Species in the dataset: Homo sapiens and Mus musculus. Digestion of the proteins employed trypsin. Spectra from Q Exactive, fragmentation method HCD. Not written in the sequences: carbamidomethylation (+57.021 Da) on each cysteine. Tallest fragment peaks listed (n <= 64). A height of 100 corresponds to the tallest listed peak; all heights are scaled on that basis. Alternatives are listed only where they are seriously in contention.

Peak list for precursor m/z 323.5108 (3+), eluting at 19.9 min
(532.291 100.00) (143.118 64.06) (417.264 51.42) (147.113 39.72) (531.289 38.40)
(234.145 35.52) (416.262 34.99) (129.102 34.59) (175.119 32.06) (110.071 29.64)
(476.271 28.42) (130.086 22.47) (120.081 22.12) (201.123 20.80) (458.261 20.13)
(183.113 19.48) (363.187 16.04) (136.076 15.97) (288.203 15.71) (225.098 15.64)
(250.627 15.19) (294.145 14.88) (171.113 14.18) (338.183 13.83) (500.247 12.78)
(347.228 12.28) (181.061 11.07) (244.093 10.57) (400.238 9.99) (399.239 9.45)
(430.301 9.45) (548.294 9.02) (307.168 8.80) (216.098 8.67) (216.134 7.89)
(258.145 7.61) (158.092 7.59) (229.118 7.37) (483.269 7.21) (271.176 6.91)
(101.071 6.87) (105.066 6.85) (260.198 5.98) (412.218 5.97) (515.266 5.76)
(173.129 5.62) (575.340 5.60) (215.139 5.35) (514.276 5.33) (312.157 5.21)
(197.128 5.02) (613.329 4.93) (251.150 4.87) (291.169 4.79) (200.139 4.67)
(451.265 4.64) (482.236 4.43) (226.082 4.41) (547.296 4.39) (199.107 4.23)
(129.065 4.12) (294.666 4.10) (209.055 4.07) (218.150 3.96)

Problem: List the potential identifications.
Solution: {"QNLLHSEK": "very high"}

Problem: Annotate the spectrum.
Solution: 101.071: a1+; 110.071: immonium H; 129.102: y1-H2O+; 130.086: y1-NH3+; 147.113: y1+; 225.098: b2-H2O+; 226.082: b2-NH3+; 250.627: y4++; 258.145: y2-H2O+; 294.666: b5-H2O++; 307.168: y5++; 338.183: b3-H2O+; 363.187: y3+; 412.218: y7-NH3++; 451.265: b4-H2O+; 482.236: y4-H2O+; 500.247: y4+; 613.329: y5+

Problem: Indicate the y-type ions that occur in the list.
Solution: y1, y3, y4 and y5.

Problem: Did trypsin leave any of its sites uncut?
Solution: No, none.

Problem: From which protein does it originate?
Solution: Protein phosphatase 1 regulatory subunit 12A (PPP1R12A, O14974, Homo sapiens), residues 287 to 294.